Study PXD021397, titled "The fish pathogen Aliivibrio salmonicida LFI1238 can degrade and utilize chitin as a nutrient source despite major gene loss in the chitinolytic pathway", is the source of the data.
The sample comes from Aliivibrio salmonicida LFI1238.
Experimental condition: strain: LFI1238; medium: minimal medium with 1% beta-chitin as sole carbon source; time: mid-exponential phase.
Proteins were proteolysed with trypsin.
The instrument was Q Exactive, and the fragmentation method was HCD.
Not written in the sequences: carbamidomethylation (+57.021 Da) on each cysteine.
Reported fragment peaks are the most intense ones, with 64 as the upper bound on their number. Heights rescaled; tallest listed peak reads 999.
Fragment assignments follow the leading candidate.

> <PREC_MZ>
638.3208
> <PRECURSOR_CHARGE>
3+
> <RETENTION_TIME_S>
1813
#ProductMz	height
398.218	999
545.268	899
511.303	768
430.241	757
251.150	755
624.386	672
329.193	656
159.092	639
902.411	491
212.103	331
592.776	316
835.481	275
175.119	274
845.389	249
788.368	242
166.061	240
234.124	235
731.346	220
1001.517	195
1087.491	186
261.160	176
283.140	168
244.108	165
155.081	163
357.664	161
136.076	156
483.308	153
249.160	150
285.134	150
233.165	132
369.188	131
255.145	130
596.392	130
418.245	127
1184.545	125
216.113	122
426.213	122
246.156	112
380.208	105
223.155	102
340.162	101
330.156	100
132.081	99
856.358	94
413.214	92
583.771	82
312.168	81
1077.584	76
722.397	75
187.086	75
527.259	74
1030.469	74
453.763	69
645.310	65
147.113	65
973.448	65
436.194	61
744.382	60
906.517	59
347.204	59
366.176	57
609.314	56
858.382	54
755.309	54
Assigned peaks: none made
Peptide: unidentified
Observed mass: 1911.941 Da